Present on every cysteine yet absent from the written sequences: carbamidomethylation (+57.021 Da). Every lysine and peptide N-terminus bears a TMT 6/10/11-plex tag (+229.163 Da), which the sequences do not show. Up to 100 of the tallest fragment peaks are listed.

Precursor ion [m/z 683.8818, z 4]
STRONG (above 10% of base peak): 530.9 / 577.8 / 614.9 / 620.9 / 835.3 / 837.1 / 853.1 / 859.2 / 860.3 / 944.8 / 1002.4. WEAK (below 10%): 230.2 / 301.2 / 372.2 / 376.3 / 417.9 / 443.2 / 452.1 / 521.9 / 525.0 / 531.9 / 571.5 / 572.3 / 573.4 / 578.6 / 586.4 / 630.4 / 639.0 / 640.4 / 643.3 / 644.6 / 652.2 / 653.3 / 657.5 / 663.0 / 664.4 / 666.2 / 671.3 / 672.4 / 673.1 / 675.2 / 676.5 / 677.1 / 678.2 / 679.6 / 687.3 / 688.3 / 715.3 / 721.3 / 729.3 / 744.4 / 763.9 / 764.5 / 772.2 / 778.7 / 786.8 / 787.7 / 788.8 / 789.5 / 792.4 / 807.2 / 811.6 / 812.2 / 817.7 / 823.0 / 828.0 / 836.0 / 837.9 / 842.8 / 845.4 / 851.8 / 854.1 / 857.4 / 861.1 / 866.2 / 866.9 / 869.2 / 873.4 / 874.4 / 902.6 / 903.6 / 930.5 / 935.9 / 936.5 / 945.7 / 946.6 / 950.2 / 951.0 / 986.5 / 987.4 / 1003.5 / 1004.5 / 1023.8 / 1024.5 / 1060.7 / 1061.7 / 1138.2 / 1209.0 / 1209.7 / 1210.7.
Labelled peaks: 301.2 b1, 372.2 b2, 376.3 y1, 417.9 y3++, 443.2 b3, 530.9 y5++, 572.3 b4, 573.4 b4 M+1, 577.8 y9+++, 614.9 y10-H2O+++, 620.9 y10+++, 639.0 y7++, 687.3 b5, 688.3 b5 M+1, 744.4 b6, 786.8 b16+++, 837.1 b12++, 866.2 y9++, 873.4 b7, 874.4 b7 M+1, 950.2 b14++, 1002.4 b8, 1003.5 b8 M+1, 1060.7 y5, 1061.7 y5 M+1
Putative peptide: AAAEDGEEPKSEPETKK
Conf.: secure
Also possible: -
Modifications: only the fixed ones
Precursor mass error: -2.6 ppm
Intensity explained: 44%
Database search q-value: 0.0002
From protein: DNA repair nuclease/redox regulator APEX1 (Apex1, P43138)
Position in protein: 8-24
Organism: Rattus norvegicus
Observed mass: 2731.498 Da
Order not fixed by the main ion series: P9-K10, S11-E12, P13-E14, T15-K16

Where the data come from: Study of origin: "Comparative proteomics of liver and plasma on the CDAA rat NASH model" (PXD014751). The biological source of the sample is Rattus norvegicus. Peptides were generated by digestion with trypsin. Data were collected with CID fragmentation on Orbitrap Fusion Lumos. MS2 resolution: low (0.5 m/z tolerance).